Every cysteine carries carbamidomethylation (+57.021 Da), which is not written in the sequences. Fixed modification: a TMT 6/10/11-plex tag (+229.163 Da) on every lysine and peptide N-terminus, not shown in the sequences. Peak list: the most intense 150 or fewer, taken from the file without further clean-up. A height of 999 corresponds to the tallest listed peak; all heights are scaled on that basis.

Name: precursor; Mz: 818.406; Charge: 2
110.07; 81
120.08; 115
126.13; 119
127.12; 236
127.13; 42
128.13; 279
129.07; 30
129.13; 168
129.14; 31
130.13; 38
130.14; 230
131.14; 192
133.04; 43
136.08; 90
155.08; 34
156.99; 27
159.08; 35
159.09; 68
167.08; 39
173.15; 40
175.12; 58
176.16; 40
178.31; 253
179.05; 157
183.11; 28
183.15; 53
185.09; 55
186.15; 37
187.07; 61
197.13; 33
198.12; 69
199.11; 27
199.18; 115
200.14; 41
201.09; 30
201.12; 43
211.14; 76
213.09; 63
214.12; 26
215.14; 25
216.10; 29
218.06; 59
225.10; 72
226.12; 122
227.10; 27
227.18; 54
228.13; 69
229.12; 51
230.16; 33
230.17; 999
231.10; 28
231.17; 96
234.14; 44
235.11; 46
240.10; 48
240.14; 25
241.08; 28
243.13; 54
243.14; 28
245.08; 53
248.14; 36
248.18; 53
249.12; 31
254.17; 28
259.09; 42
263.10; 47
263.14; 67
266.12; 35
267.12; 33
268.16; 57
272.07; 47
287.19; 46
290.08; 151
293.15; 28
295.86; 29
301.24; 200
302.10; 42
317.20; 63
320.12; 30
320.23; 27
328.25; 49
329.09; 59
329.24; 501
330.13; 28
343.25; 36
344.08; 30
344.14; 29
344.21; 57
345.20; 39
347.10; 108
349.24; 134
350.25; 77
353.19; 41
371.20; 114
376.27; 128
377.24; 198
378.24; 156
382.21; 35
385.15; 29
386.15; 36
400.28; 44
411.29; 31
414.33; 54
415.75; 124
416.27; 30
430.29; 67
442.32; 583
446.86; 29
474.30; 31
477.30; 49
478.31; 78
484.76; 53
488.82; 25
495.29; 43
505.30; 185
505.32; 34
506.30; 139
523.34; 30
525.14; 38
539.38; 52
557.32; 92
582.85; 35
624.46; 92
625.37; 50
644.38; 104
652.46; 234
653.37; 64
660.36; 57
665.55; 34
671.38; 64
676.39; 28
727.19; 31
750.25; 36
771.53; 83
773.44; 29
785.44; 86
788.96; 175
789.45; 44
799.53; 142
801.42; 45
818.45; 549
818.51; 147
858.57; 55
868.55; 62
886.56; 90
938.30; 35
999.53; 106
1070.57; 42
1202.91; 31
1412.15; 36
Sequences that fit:
  VIPLFSPQCGEC | very strong
Elemental formula: C69[13C]4H115N16[15N]O21S2
Calculated monoisotopic mass: 1634.7999 Da
Intensity explained: 42%
Backbone bonds with an ion: 8 of 11
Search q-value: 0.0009
Source protein: Alcohol dehydrogenase 1 (Adh1, P00329)
Species: Mus musculus
Measured neutral mass: 1634.797 Da
Cleavage: one end was not made by the enzyme
Stretches of unproven order: P7-Q8, C9-E11
Peak labels: 179.05 -> y1, 525.14 -> y4, 750.25 -> y6, 329.24 -> b1, 442.32 -> b2, 539.38 -> b3, 652.46 -> b4, 799.53 -> b5, 886.56 -> b6, 290.08 -> y2-18, 347.10 -> y3-18, 868.55 -> b6-18, 301.24 -> a1, 414.33 -> a2, 624.46 -> a4, 771.53 -> a5, 858.57 -> a6, 386.15 -> int. PQC, 120.08 -> Imm-F, 133.04 -> Imm-C(cam), 230.17 -> tag ion, 126.13 -> reporter ion, 127.12 -> reporter ion, 127.13 -> reporter ion, 128.13 -> reporter ion, 129.13 -> reporter ion, 129.14 -> reporter ion, 130.13 -> reporter ion, 130.14 -> reporter ion, 131.14 -> reporter ion, 231.17 -> tag ion isotope

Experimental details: Sample: Mus musculus. Experimental condition: material: jejunal tissue. Proteolysis was carried out with trypsin. Recorded with HCD fragmentation (instrument: Orbitrap Fusion Lumos).